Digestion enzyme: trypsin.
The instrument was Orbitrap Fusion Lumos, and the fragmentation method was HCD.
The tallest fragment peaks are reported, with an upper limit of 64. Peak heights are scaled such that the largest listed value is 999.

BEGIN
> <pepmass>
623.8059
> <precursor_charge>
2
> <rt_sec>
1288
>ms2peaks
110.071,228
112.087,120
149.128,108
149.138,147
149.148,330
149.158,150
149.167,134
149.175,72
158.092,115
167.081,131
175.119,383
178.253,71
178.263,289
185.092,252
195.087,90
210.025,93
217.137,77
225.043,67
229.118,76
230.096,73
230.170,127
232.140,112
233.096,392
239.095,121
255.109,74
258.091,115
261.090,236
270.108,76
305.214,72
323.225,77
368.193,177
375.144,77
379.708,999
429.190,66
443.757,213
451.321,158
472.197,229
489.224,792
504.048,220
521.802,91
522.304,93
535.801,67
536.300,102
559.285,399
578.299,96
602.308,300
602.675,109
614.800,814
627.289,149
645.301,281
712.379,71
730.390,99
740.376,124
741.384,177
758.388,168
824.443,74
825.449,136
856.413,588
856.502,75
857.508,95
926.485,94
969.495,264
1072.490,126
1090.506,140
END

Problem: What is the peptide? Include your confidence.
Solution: EMIDRIPC[Carbamidomethyl]GR [0.99]

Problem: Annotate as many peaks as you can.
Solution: 112.09 is R-NH3 immonium | 158.09 is y1-NH3 | 175.12 is y1 | 229.12 is internal-ID | 230.10 is internal-PC[Carbamidomethyl]-CO | 232.14 is y2 | 233.10 is a2 | 258.09 is internal-PC[Carbamidomethyl] | 261.09 is b2 | 375.14 is y3-NH3 | 379.71 is y6++ | 472.20 is y4-NH3 | 489.22 is y4 | 559.29 is y9++ | 602.31 is y5 | 614.80 is precursor-H2O++ | 627.29 is b5-H2O | 645.30 is b5 | 730.39 is a6 | 740.38 is b6-H2O | 741.38 is y6-NH3 | 758.39 is b6 | 856.41 is y7-NH3 | 969.50 is y8-NH3 | 1072.49 is b9